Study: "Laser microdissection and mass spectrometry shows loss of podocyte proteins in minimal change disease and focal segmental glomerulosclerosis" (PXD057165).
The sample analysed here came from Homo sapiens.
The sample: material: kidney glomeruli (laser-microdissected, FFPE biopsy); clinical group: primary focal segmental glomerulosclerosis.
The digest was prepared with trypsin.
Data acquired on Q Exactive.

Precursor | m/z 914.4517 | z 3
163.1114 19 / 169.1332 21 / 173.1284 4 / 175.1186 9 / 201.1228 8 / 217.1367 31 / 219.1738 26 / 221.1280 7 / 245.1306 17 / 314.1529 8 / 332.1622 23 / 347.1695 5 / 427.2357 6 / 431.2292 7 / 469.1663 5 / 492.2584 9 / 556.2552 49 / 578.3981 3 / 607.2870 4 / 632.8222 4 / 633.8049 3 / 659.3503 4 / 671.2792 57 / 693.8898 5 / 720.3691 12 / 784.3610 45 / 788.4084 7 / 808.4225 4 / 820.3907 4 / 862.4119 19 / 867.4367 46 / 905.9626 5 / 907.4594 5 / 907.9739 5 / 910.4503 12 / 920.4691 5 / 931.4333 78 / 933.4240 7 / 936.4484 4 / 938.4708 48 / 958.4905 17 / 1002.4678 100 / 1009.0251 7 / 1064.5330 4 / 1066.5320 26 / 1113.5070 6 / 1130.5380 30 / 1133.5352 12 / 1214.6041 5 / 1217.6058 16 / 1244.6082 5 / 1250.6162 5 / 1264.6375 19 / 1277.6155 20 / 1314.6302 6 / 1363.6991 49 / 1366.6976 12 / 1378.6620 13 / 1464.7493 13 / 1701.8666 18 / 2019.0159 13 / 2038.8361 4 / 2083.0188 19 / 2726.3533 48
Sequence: IMSLVDPNHSGLVTFQAFIDFM[Oxidation]SR, almost certain, 99%
Mods: oxidation on M22; Elemental formula: C123H189N31O36S2; Cleavages seen: 15 of 23; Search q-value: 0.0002; Precursor neutral mass: 2740.333 Da
Fragment annotation:
163.1114 19 (none) / 169.1332 21 (none) / 173.1284 4 (int SL-CO) / 175.1186 9 (y1) / 201.1228 8 (int SL) / 217.1367 31 (a2) / 219.1738 26 (none) / 221.1280 7 (none) / 245.1306 17 (b2) / 314.1529 8 (b3-H2O) / 332.1622 23 (b3) / 347.1695 5 (int FQA) / 427.2357 6 (b4-H2O) / 431.2292 7 (int MSLV) / 469.1663 5 (none) / 492.2584 9 (y4-CH4SO) / 556.2552 49 (y4) / 578.3981 3 (none) / 607.2870 4 (y5-CH4SO) / 632.8222 4 (b12 2+) / 633.8049 3 (none) / 659.3503 4 (b6) / 671.2792 57 (y5) / 693.8898 5 (none) / 720.3691 12 (y6-CH4SO) / 784.3610 45 (y6) / 788.4084 7 (none) / 808.4225 4 (none) / 820.3907 4 (none) / 862.4119 19 (none) / 867.4367 46 (y7-CH4SO) / 905.9626 5 (b17 2+) / 907.4594 5 (none) / 907.9739 5 (none) / 910.4503 12 (none) / 920.4691 5 (none) / 931.4333 78 (y7) / 933.4240 7 (none) / 936.4484 4 (y16 2+) / 938.4708 48 (y8-CH4SO) / 958.4905 17 (none) / 1002.4678 100 (y8) / 1009.0251 7 (none) / 1064.5330 4 (none) / 1066.5320 26 (y9-CH4SO) / 1113.5070 6 (y9-NH3) / 1130.5380 30 (y9) / 1133.5352 12 (b11-H2O) / 1214.6041 5 (none) / 1217.6058 16 (none) / 1244.6082 5 (none) / 1250.6162 5 (none) / 1264.6375 19 (b12) / 1277.6155 20 (y10) / 1314.6302 6 (y23 2+) / 1363.6991 49 (b13) / 1366.6976 12 (none) / 1378.6620 13 (y11) / 1464.7493 13 (b14) / 1701.8666 18 (none) / 2019.0159 13 (y18-CH4SO) / 2038.8361 4 (none) / 2083.0188 19 (y18) / 2726.3533 48 (none)